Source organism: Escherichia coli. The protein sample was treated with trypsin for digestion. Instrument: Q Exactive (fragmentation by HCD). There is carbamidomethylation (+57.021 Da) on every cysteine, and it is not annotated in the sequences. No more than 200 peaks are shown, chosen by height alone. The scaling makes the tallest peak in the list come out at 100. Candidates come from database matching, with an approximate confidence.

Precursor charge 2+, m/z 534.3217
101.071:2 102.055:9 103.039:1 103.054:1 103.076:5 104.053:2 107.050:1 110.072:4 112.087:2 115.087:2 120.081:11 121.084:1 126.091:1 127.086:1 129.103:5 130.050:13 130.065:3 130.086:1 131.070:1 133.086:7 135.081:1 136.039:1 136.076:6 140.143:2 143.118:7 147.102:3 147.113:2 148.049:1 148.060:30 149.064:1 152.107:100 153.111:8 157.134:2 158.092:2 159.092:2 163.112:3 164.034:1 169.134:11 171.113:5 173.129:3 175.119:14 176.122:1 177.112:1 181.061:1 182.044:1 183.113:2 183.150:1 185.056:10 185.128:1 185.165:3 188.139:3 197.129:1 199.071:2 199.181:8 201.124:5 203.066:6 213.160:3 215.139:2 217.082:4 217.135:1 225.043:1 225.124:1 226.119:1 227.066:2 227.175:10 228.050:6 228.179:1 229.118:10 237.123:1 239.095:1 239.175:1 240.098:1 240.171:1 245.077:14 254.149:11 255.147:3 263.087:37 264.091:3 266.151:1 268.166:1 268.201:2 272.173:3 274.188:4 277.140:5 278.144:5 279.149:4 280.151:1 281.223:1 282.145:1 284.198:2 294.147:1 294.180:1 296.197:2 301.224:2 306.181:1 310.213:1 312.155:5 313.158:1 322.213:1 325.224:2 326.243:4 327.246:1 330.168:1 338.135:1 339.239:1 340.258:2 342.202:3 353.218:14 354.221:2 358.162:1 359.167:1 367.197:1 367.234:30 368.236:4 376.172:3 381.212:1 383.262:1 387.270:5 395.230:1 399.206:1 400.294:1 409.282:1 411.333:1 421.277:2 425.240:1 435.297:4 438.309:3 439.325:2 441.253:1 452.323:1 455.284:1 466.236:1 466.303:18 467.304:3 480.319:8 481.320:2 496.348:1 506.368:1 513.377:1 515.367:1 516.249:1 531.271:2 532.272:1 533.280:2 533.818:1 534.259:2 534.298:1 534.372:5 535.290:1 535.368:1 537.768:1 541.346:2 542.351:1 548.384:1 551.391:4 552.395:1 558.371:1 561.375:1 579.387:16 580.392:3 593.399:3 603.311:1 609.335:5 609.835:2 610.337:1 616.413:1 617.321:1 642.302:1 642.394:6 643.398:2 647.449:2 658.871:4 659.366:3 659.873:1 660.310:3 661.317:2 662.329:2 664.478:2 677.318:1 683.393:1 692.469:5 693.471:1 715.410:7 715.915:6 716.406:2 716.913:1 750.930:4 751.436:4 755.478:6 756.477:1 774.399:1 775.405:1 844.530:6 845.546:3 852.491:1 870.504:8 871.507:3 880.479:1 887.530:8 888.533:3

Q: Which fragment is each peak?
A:
148.060 y1
263.087 y2
376.172 y3
171.113 b2
367.234 b3
466.303 b4
579.387 b5
692.469 b6
130.050 y1-H2O
245.077 y2-H2O
358.162 y3-H2O
683.393 y6-H2O
561.375 b5-H2O
143.118 a2
339.239 a3
438.309 a4
551.391 a5
664.478 a6
326.243 int(VIL)
340.258 int(ILL)
342.202 int(LLD)
353.218 int(GK[Crotonyl]V)
409.282 int(K[Crotonyl]VI)
439.325 int(VILL)
455.284 int(ILLD)
102.055 immonium E
149.064 y1 isotope
264.091 y2 isotope
327.246 int(VIL) isotope
354.221 int(GK[Crotonyl]V) isotope
368.236 b3 isotope
467.304 b4 isotope
552.395 a5 isotope
580.392 b5 isotope
693.471 b6 isotope

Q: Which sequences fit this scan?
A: IGK[Crotonyl]VILLDE
P(correct): 0.90
Other possibilities: none

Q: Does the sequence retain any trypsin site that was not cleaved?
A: None were missed.

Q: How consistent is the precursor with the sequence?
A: Calc. m/z 534.3210, error +1.3 ppm.

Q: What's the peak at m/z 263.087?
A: That's y2 at m/z 263.087, in other words the last 2 residues (DE), charge 1+.

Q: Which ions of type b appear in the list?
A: b2, b3, b4, b5 and b6.